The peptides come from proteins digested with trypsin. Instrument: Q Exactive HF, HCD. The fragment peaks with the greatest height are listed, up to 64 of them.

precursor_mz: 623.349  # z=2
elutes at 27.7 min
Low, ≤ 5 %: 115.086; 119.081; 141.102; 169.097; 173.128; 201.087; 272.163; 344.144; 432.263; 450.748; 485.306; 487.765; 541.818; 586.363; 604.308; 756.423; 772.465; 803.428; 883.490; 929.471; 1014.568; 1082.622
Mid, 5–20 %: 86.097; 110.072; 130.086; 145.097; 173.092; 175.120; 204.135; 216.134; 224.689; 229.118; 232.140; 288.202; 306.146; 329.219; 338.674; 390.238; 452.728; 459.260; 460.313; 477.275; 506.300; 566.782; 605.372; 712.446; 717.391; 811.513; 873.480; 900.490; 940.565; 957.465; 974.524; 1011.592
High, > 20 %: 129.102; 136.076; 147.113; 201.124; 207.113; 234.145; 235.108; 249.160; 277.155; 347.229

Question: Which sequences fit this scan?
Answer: YAAEVARPALGK
ID confidence: 0.90
Lower-ranked matches: none found

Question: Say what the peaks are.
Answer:
ion	m/z
imm Y	136.076
y1-H2O	129.102
y1	147.113
a2	207.113
b2	235.108
imm L/I	86.097
y1-NH3	130.086
y10	1011.592
y7	712.446
y8	811.513
y2	204.135
y9	940.565
b3	306.146
y10^2	506.300
y11	1082.622
y11^2	541.818
b9	929.471
y5	485.306